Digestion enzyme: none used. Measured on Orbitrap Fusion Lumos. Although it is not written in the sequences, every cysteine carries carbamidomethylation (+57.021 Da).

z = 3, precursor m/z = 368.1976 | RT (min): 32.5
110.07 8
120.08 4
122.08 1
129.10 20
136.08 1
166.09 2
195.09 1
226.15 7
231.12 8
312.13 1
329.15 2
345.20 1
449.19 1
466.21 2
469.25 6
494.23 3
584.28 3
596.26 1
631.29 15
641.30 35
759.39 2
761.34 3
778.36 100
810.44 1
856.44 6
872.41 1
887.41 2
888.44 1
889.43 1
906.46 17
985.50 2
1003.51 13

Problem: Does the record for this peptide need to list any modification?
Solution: No.

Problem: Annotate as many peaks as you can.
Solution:
166.09,y1+
469.25,y3+
584.28,y4+
641.30,y5+
778.36,y6+
906.46,y7+
1003.51,y8+
761.34,y6-NH3+
888.44,y7-H2O+
889.43,y7-NH3+
985.50,y8-H2O+
195.09,int(HG)
226.15,int(PK)
329.15,int(GDR)
466.21,int(HGDR)
110.07,immonium H
120.08,immonium F

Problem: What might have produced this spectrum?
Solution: {"VPKHGDRFF": "confident"}

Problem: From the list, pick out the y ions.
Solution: y1, y3, y4, y5, y6, y7 and y8.

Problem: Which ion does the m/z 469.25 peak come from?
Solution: m/z: 469.25 | Ion: y3+ | Description: the last 3 residues (RFF), charge 1+

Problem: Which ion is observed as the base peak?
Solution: The signal at m/z 778.36 corresponds to y6+, namely the last 6 residues (HGDRFF), charge 1+.